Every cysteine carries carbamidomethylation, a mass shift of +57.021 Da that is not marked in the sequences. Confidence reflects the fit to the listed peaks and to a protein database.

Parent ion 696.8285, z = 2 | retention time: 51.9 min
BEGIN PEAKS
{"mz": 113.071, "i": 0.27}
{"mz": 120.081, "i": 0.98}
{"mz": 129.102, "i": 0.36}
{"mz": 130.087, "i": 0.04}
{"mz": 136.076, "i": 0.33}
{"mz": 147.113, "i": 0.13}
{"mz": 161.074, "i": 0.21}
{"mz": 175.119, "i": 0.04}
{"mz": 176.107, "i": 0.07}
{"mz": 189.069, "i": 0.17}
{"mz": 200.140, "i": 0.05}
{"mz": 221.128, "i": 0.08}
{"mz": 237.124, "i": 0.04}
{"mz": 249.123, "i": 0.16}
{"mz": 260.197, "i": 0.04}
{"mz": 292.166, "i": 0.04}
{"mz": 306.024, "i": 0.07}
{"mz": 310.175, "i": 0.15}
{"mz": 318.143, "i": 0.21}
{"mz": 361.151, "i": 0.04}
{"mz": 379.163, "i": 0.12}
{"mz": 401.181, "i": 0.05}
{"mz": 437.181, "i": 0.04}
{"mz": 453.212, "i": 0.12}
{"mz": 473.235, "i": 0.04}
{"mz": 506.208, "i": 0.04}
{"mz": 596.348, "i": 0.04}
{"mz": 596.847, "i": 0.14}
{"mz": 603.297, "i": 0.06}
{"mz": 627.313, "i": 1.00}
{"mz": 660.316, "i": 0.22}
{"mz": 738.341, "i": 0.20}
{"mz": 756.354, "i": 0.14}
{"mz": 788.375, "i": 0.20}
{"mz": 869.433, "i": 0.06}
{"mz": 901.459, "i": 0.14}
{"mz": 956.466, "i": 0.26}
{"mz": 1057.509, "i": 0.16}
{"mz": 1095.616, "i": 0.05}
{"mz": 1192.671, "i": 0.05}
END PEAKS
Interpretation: GMFTSIEPGYYK
Confidence: 0.99
Modifications: none
Mass error: -0.5 ppm
Share of listed intensity explained: 73%
Backbone bonds with an ion: 9 of 11
From protein: Xaa-Pro aminopeptidase 2 (XPNPEP2, O43895)
Protein positions: 549-560
Peak identities:
BEGIN PEAKS
{"mz": 113.071, "i": 0.27} ?
{"mz": 120.081, "i": 0.98} imm(F)
{"mz": 129.102, "i": 0.36} y1-H2O
{"mz": 130.087, "i": 0.04} y1-NH3
{"mz": 136.076, "i": 0.33} imm(Y)
{"mz": 147.113, "i": 0.13} y1
{"mz": 161.074, "i": 0.21} a2
{"mz": 175.119, "i": 0.04} ?
{"mz": 176.107, "i": 0.07} ?
{"mz": 189.069, "i": 0.17} b2
{"mz": 200.140, "i": 0.05} ?
{"mz": 221.128, "i": 0.08} int FT-CO
{"mz": 237.124, "i": 0.04} ?
{"mz": 249.123, "i": 0.16} int FT
{"mz": 260.197, "i": 0.04} ?
{"mz": 292.166, "i": 0.04} y2-H2O
{"mz": 306.024, "i": 0.07} ?
{"mz": 310.175, "i": 0.15} y2
{"mz": 318.143, "i": 0.21} int PGY
{"mz": 361.151, "i": 0.04} ?
{"mz": 379.163, "i": 0.12} ?
{"mz": 401.181, "i": 0.05} ?
{"mz": 437.181, "i": 0.04} b4
{"mz": 453.212, "i": 0.12} ?
{"mz": 473.235, "i": 0.04} y3
{"mz": 506.208, "i": 0.04} b5-H2O
{"mz": 596.348, "i": 0.04} ?
{"mz": 596.847, "i": 0.14} ?
{"mz": 603.297, "i": 0.06} ?
{"mz": 627.313, "i": 1.00} y5
{"mz": 660.316, "i": 0.22} ?
{"mz": 738.341, "i": 0.20} y6-H2O
{"mz": 756.354, "i": 0.14} y6
{"mz": 788.375, "i": 0.20} ?
{"mz": 869.433, "i": 0.06} y7
{"mz": 901.459, "i": 0.14} ?
{"mz": 956.466, "i": 0.26} y8
{"mz": 1057.509, "i": 0.16} y9
{"mz": 1095.616, "i": 0.05} ?
{"mz": 1192.671, "i": 0.05} ?
END PEAKS

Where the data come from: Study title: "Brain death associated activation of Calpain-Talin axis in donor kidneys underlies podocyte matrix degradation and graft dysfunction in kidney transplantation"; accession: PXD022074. Taxonomy: Homo sapiens. Protein digestion was performed with trypsin. The instrument used was Q Exactive HF.